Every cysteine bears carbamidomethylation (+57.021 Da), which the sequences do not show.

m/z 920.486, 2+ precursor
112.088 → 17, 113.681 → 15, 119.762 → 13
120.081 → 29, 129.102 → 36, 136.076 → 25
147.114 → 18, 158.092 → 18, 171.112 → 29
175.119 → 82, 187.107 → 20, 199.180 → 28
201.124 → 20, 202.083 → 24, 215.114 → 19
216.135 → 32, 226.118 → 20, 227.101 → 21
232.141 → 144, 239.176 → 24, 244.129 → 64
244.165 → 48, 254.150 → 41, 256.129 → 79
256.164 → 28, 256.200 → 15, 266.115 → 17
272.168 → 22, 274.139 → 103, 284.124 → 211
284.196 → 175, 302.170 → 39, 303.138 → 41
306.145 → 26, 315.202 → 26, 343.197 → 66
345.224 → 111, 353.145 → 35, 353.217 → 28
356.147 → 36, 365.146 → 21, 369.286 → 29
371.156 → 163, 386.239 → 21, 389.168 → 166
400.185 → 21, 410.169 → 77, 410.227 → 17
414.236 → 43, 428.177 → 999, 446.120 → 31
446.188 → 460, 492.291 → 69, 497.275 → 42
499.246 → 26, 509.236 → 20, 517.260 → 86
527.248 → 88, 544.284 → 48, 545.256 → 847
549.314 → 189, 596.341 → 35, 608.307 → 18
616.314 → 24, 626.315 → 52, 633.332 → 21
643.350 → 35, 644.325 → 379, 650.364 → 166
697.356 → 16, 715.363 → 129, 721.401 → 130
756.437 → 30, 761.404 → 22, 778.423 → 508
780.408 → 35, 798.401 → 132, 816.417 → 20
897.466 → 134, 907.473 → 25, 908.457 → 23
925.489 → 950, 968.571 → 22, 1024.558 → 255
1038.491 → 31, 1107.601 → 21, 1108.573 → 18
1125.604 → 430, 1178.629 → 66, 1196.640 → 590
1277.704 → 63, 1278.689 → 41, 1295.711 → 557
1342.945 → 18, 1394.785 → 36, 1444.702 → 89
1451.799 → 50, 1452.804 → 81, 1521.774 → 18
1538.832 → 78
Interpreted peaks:
ion	m/z
y1	175.119
y2	232.141
y3	345.224
y4	492.291
y5	549.314
y6	650.364
y7	721.401
y8	778.423
y9	925.489
y10	1024.558
y11	1125.604
y12	1196.640
y13	1295.711
y14	1394.785
y15	1451.799
y16	1538.832
b4	389.168
b5	446.188
b6	545.256
b7	644.325
b8	715.363
b9	816.417
y1-17	158.092
y2-17	215.114
y6-17	633.332
y9-18	907.473
y9-17	908.457
y11-18	1107.601
y11-17	1108.573
y12-18	1178.629
y13-18	1277.704
y13-17	1278.689
b3-18	284.124
b4-18	371.156
b5-18	428.177
b6-18	527.248
b7-18	626.315
b8-18	697.356
b9-18	798.401
b10-18	897.466
a3	274.139
a6	517.260
int(VA)	171.112
int(SV)	187.107
int(TV)	201.124
int(VSG-18)	226.118
int(VSG)	244.129
int(GVV)	256.164
int(TGF)	306.145
int(VSGV)	343.197
imm R-17	112.088
imm F	120.081
y15 isotope	1452.804
Sequence: (fo)-SSVSGVVATVFGATGFLGR (60%) or S(fo)SVSGVVATVFGATGFLGR (10%) or SS(fo)VSGVVATVFGATGFLGR (10%) or SSVS(fo)GVVATVFGATGFLGR (5%)
From protein: NADH dehydrogenase [ubiquinone] 1 alpha subcomplex subunit 9, mitochondrial (Ndufa9, Q9DC69)
Residues: 49-67
Species: Mus musculus
Measured neutral mass: 1838.957 Da

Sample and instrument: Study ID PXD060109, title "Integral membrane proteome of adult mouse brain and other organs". Sample from Mus musculus. Experimental condition: genotype: wild type; material: skeletal muscle; extract: integral membrane fraction (carbonate-extracted); time: adult. The protein sample was treated with trypsin for digestion.